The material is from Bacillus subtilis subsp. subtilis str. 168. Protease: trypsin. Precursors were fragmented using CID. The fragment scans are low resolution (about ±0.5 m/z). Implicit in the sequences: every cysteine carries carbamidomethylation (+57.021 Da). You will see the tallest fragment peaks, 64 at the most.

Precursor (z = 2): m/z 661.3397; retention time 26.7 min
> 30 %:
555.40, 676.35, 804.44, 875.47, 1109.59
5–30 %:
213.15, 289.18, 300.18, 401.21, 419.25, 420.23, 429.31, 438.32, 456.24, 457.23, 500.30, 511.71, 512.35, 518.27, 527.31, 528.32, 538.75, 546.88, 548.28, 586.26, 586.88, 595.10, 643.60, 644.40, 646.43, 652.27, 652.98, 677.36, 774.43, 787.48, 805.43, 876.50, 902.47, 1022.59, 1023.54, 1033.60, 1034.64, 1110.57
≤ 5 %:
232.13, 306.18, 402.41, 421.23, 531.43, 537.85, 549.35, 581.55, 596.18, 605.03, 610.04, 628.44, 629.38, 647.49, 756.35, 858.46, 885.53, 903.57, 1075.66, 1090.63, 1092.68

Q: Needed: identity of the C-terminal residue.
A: Arginine (R).

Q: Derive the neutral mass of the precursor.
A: 1320.665 Da, which is the difference m/z − 1.00728 multiplied by 2.

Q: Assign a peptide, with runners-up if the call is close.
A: LVSFAQQQMGGR, confident

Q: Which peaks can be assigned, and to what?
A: y10++ 555.40; y7 804.44; y10 1109.59; y8 875.47; y6 676.35; y4 420.23; y5 548.28; precursor-H2O++ 652.27; y9 1022.59; y8 iso1 876.50; y3 289.18; y10 iso1 1110.57; y8++ 438.32; b9 1033.60; b7 774.43; b8 902.47; b4-H2O 429.31; y7 iso1 805.43; b5-H2O 500.30; y9++ 511.71; b5 518.27; b6 646.43; b3 300.18; y9 iso1 1023.54; y6 iso1 677.36; a4 419.25; b2 213.15; b9 iso1 1034.64; y5 iso1 549.35; y8-NH3 858.46; b8 iso1 903.57; b6-NH3 629.38; y2 232.13; b8-NH3 885.53; b6-H2O 628.44; b7-H2O 756.35; y4 iso1 421.23; b6 iso1 647.49; b10 1090.63

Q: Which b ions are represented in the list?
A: b2, b3, b5, b6, b7, b8, b9 and b10.

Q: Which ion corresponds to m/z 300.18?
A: m/z 300.18 represents b3, namely the first 3 residues (LVS), charge 1+.

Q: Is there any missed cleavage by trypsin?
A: No site was missed.